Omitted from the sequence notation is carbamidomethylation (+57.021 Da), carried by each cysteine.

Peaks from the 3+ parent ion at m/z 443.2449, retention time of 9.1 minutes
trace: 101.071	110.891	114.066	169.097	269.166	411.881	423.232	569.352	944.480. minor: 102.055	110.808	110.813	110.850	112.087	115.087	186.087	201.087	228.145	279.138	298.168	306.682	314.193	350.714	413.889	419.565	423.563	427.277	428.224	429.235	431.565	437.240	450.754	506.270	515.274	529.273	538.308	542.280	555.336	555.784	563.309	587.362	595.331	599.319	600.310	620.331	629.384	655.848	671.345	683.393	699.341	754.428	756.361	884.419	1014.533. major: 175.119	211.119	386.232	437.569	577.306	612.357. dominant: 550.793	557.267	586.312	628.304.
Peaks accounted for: 175.119 is y1 +R, 629.384 is y5, 350.714 is y6(2+) +A, 386.232 is y7(2+) +A, 450.754 is y8(2+) +E, 515.274 is y9(2+) +E, 550.793 is y10(2+) +A, 419.565 is y11(3+) +R, 228.145 is b2 +AR, 428.224 is b4 +AE, 557.267 is b5 +E, 279.138 is b5(2+), 628.304 is b6 +A, 699.341 is b7 +A, 756.361 is b8 +G, 884.419 is b9 +Q, 577.306 is b11(2+) +LR, 314.193 is y2-NH3, 427.277 is y3-NH3, 555.336 is y4-NH3, 612.357 is y5-NH3, 306.682 is y5-NH3(2+), 683.393 is y6-NH3, 754.428 is y7-NH3, 506.270 is y9-H2O(2+), 542.280 is y10-NH3(2+), 620.331 is y11-NH3(2+), 211.119 is b2-NH3, 529.273 is a5, 600.310 is a6, 671.345 is a7, 437.240 is precursor-H2O(3+), 437.569 is precursor-NH3(3+), 186.087 is GQ internal, 201.087 is AE internal, 101.071 is Imm-Q, 102.055 is Imm-E, 112.087 is Imm-R-NH3
Ranked matches:
- ARAEEAAGQLRR, confident
Molecular formula: C53H94N22O18
Calculated mass: 1326.7116 Da
Precursor error: +0.9 ppm
Backbone bonds with an ion: 10 of 11
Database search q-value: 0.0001
From protein: Retinol dehydrogenase 14 (RDH14, Q9HBH5)
Protein's organism: Homo sapiens
Observed mass: 1326.713 Da
Order not fixed by the main ion series: L10-R11

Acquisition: Taxon: Homo sapiens. The sample was digested using trypsin. Peptides were fragmented with HCD and the spectra were recorded on Q Exactive.